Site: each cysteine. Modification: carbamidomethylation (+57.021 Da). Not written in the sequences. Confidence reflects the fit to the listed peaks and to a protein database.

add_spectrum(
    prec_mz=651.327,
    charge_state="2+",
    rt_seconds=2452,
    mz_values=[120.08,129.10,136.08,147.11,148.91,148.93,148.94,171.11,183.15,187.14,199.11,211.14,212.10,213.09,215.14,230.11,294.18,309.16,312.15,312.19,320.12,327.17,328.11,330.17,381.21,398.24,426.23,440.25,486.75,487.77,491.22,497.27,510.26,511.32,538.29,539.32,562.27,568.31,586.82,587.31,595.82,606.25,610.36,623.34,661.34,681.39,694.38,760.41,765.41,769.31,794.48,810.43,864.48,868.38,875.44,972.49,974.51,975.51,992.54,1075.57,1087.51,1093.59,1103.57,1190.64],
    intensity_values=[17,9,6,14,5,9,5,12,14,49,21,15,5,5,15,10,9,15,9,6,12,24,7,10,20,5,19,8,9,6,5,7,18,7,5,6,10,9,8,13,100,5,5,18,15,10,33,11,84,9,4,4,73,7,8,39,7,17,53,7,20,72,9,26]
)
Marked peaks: 562.27 is y4; 661.34 is y5 +V; 760.41 is y6 +V; 875.44 is y7 +D; 972.49 is y8 +P; 486.75 is y8²⁺; 1087.51 is y9 +D; 215.14 is b2 +TI; 330.17 is b3 +D; 312.15 is b3-H2O; 187.14 is a2
Assignment: TIDPDVVNWSR
Probability correct: 99%
Chemical formula: C57H88N16O19; Theoretical neutral mass: 1300.6412 Da; Share of listed intensity explained: 18%; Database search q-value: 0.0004; Precursor neutral mass: 1300.639 Da; Order not shown by the fragments: T1-I2, N8-R11

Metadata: Species of origin: Prevotella intermedia ATCC 25611 = DSM 20706. Sample details: strain: ATCC 25611. Peptides were produced with trypsin as the protease. The spectra were recorded on Orbitrap Fusion Lumos.